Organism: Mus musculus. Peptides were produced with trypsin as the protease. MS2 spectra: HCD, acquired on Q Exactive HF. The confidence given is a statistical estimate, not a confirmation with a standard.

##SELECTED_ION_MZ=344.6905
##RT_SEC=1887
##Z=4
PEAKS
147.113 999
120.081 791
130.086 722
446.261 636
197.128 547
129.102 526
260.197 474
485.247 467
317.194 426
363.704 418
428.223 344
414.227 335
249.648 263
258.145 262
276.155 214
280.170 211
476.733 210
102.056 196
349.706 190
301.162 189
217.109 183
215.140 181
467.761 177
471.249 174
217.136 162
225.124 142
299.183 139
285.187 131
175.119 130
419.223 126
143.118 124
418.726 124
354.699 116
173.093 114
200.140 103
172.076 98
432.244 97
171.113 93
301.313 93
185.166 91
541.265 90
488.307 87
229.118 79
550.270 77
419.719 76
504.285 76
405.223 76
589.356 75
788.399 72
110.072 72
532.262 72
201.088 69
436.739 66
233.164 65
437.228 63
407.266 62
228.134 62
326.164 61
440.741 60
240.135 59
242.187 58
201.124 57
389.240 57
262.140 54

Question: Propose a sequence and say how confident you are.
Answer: NRARVEENFLK (prob. 99%)

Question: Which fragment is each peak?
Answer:
y1: 147.113
y2: 260.197
y3: 407.266
b4++: 249.648
b5++: 299.183
b6++: 363.704
b7++: 428.223
b8++: 485.247
y1-H2O: 129.102
y1-NH3: 130.086
y2-H2O: 242.187
y4-NH3: 504.285
b6-H2O++: 354.699
b7-H2O++: 419.223
b8-NH3++: 476.733
b9-NH3++: 550.270
int. VE-CO: 201.124
int. VE: 229.118
immonium E: 102.056
immonium F: 120.081

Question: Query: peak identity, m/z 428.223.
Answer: m/z 428.223 is due to b7++, that is, the first 7 residues (NRARVEE), charge 2+.

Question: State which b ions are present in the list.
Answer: b4, b5, b6, b7 and b8.

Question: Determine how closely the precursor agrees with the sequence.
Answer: The calculated m/z is 344.6915, so the error is -2.8 ppm.

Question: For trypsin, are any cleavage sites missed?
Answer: 2 in total, after R2 and R4.